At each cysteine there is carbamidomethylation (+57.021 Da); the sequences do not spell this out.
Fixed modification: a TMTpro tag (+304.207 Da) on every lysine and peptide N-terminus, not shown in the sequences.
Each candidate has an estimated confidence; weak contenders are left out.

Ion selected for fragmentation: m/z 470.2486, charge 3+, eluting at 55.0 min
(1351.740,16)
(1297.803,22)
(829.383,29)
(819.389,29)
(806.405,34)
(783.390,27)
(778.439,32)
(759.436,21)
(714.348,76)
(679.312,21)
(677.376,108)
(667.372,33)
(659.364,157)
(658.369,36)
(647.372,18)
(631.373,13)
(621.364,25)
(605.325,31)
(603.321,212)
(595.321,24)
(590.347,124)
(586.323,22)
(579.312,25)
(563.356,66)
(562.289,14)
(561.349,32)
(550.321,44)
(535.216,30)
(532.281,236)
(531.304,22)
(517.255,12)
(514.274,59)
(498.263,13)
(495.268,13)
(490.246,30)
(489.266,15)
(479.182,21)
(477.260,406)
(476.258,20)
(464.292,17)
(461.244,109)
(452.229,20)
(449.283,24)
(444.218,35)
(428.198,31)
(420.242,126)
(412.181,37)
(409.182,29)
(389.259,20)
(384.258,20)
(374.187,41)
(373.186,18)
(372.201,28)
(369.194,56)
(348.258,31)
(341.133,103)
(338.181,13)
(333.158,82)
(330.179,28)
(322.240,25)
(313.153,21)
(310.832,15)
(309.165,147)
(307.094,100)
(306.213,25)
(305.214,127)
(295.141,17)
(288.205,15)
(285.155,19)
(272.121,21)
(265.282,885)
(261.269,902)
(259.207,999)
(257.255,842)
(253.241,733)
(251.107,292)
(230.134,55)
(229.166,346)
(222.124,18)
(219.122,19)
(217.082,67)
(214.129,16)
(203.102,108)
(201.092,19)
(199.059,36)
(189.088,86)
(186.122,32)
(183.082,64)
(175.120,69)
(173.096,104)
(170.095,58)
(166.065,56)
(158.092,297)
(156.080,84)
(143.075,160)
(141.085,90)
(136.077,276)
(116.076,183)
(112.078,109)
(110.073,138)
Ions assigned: y1-NH3+ at 158.09, y1+ at 175.12, y4-H2O++ at 222.12, tag ion at 305.21, y3-H2O+ at 372.20, y3-NH3+ at 373.19, b1+ at 420.24, y4-NH3+ at 444.22, y4+ at 461.24, b2+ at 477.26, y5-H2O+ at 514.27, y5+ at 532.28, b3+ at 590.35, y6+ at 603.32, b4-H2O+ at 659.36, b4+ at 677.38, y7-H2O+ at 714.35, y8+ at 819.39
ID: DGLSEAAAQSR
Estimated probability: 99%
Runners-up: none in contention
PTMs: only the fixed ones | Formula: C51[13C]7H98N16[15N]2O22 | Precursor error: -2.8 ppm | Matched intensity: 21% | Cleavages seen: 8 of 10 | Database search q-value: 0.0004 | Protein's organism: Cricetulus griseus

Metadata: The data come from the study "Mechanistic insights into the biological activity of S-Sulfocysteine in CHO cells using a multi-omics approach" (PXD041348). Biological source: Cricetulus griseus. The sample: run type: fraction series; strain: CHO-K1 GS; material: cells; extract: tryptic peptides, high pH reversed-phase fraction; fraction: fraction 1. Cleavage enzyme: trypsin. Measured on timsTOF Pro.